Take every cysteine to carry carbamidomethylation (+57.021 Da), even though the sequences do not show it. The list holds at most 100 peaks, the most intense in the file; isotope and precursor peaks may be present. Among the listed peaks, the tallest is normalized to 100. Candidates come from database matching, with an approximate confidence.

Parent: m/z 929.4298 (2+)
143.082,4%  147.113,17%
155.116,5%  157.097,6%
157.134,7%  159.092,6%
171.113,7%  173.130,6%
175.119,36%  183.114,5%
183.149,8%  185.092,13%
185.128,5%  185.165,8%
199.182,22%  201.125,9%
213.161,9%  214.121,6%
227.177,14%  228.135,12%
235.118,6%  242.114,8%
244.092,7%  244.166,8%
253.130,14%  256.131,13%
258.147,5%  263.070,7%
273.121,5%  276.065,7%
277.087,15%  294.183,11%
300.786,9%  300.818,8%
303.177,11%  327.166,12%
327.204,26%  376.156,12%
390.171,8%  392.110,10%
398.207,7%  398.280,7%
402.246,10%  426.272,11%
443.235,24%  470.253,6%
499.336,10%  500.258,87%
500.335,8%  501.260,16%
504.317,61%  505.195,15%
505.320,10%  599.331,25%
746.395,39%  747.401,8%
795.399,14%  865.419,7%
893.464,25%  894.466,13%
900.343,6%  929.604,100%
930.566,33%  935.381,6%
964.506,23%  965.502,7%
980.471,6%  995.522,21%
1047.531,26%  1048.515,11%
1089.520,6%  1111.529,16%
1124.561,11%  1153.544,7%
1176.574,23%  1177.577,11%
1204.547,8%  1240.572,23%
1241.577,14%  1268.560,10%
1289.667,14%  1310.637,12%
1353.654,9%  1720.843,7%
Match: LDM(ox)ELEM(ox)AFFVGPGNR (very strong)
Chemical formula: C81H124N20O26S2; Calculated mass: 1856.8437 Da; Intensity explained: 40%; Bond coverage: 11 of 15; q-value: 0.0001; Organism: Rattus norvegicus
Assigned peaks:
y1	175.119
a2	201.125
b3	376.156
int(M(ox)EL)	390.171
int(DM(ox)E)	392.110
y4	443.235
y5	500.258
y5 iso1	501.260
b4	505.195
y6	599.331
y7	746.395
y7 iso1	747.401
y8	893.464
y8 iso1	894.466
y9	964.506
y9 iso1	965.502
y10-64	1047.531
y10	1111.529
y11-64	1176.574
y11-64 iso1	1177.577
y11	1240.572
y11 iso1	1241.577
y12-64	1289.667
y12	1353.654

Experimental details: Biological source: Rattus norvegicus. The protein sample was treated with trypsin for digestion. Fragmentation by HCD; spectra measured on Q Exactive.